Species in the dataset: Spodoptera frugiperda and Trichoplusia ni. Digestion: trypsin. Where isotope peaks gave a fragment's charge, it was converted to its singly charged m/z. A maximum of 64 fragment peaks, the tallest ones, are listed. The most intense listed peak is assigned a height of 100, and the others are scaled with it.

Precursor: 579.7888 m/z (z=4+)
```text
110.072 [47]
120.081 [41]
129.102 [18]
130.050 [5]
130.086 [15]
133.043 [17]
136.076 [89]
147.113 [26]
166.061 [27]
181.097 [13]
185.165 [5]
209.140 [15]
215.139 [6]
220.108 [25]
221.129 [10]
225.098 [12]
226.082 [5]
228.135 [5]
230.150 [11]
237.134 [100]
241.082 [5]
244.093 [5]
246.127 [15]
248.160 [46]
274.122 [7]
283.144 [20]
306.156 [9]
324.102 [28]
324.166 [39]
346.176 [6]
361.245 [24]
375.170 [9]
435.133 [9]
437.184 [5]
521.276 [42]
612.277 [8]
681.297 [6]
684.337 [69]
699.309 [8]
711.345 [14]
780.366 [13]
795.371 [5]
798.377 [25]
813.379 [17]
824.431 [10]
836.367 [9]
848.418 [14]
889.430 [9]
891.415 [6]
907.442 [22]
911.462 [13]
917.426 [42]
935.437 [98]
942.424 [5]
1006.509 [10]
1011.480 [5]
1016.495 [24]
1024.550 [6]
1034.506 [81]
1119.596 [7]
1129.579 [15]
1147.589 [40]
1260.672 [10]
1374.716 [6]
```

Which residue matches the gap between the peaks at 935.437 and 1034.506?
Gap 99.069: valine (V), residue mass 99.068.

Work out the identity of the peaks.
147.113 y1
248.160 y2
361.245 y3
521.276 y4
684.337 y5
813.379 y6
942.424 y7
237.134 b2
324.166 b3
798.377 b7
935.437 b8
1034.506 b9
1147.589 b10
1260.672 b11
1374.716 b12
129.102 y1-18
130.086 y1-17
230.150 y2-18
795.371 y6-18
306.156 b3-18
780.366 b7-18
917.426 b8-18
1016.495 b9-18
1129.579 b10-18
889.430 b15-18^2
209.140 a2
907.442 a8
1006.509 a9
1119.596 a10
215.139 internal IT
225.098 internal HS
226.082 internal NE-18
228.135 internal IN
244.093 internal NE
246.127 internal C[+57.0215]I-28
274.122 internal C[+57.0215]I
324.102 internal YC[+57.0215]
375.170 internal C[+57.0215]IT
437.184 internal YC[+57.0215]I
612.277 internal PFETH
711.345 internal PFETHV
110.072 Imm-H
120.081 Imm-F
133.043 Imm-C(cam)
136.076 Imm-Y

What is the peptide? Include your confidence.
VHSPFETHVIINEEYC[+57.0215]ITK (0.99)

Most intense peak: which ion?
It is b2 at m/z 237.134: the first 2 residues (VH), charge 1+.

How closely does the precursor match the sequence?
Error in ppm: +0.2 (calculated m/z 579.7887).

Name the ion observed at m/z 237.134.
The peak at m/z 237.134 belongs to b2, i.e. the first 2 residues (VH), charge 1+.